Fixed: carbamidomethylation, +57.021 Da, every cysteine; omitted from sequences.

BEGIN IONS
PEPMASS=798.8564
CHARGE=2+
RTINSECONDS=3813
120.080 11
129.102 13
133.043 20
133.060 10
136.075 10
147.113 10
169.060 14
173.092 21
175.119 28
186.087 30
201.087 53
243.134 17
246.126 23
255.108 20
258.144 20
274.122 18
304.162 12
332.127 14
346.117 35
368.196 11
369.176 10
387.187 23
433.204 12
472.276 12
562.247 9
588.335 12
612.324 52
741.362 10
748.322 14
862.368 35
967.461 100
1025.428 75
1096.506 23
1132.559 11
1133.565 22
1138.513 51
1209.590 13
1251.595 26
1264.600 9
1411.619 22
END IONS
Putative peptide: GQCLLYNWEEER
Confidence: 0.99
Alternative assignments: none in contention
Modifications: only the fixed ones
Formula: C69H101N19O23S
Theoretical neutral mass: 1595.7038 Da
Error: -3.5 ppm
Backbone bonds with an ion: 10 of 11
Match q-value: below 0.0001
Taxon: Mus musculus
Ion assignments: 133.04 [imm C(cam)] | 136.08 [imm Y] | 169.06 [b(2)-NH3] | 175.12 [y(1)] | 186.09 [b(2)] | 304.16 [y(2)] | 346.12 [b(3)] | 433.20 [y(3)] | 562.25 [y(4)] | 748.32 [y(5)] | 862.37 [y(6)] | 1025.43 [y(7)] | 1138.51 [y(8)] | 1251.60 [y(9)] | 1411.62 [y(10)]

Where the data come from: Source species: Mus musculus. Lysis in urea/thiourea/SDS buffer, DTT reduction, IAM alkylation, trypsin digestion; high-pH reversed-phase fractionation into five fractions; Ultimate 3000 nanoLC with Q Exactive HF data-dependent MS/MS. Sample details: material: male germ cells; time: round spermatids; fraction: fraction 1. Protease: trypsin. Instrument: Q Exactive HF (fragmentation by HCD).